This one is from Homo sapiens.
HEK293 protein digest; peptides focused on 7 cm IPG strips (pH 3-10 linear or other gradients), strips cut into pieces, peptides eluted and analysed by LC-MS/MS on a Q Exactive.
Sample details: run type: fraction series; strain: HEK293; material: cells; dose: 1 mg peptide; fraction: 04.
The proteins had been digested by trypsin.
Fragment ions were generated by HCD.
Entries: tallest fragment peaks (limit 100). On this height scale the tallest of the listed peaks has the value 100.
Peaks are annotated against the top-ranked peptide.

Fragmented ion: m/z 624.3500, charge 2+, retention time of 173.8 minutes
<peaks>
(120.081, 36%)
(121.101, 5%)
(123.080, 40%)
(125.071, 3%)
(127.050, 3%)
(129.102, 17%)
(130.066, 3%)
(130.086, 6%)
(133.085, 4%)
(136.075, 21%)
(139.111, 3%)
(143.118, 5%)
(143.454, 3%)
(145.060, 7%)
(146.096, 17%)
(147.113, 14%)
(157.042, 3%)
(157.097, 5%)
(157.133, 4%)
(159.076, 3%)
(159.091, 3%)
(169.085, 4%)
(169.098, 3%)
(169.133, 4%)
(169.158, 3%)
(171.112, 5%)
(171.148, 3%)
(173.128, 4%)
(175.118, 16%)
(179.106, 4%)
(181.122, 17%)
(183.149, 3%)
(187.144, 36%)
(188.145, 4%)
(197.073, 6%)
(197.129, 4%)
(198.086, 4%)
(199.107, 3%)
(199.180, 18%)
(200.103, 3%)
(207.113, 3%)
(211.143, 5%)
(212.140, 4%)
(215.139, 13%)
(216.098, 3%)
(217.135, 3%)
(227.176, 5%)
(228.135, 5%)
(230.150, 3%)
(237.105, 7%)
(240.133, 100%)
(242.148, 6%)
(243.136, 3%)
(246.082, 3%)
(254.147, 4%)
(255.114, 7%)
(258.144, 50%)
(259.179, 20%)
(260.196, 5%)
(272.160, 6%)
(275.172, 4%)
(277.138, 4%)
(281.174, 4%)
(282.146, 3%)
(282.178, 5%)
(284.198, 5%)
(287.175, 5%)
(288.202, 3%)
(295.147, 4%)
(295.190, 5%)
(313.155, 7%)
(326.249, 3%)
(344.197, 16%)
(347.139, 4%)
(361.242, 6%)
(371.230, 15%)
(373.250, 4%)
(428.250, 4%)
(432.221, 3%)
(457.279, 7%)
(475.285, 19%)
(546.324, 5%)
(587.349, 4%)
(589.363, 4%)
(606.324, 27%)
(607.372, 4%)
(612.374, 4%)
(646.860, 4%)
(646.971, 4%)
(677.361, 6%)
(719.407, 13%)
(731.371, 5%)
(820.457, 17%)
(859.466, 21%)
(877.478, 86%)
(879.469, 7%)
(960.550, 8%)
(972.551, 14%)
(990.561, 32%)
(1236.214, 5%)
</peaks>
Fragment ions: y1-18 129.102; y1-17 130.086; int. LG-28 143.118; b1 145.060; y1 147.113; int. GT 159.076; int. LG 171.112; int. TI-28 187.144; int. TI-18 197.129; int. NT-18 198.086; int. IL-28 199.180; int. TI 215.139; int. NT 216.098; int. IL 227.176; a2 230.150; b2-18 240.133; int. LGT-18 254.147; b2 258.144; y2 260.196; int. LGT 272.160; int. ILG 284.198; int. MNT 347.139; y3 361.242; b3 371.230; b4 428.250; y4-18 457.279; y4 475.285; y5 606.324; y6 719.407; y7 820.457; y8-18 859.466; y8 877.478; y9-18 972.551; y9 990.561
Possible sequences: {"[Carbamyl]-TILGTIMNTIK": "confident"}
Modifications: carbamylation on the N-terminus
Elemental formula: C54H98N14O17S
Calculated mass: 1246.6955 Da
Mass error: -8.1 ppm
Cleavages seen: 10 of 10
From protein: FK506-binding protein 15 (FKBP15, Q5T1M5)
Protein's organism: Homo sapiens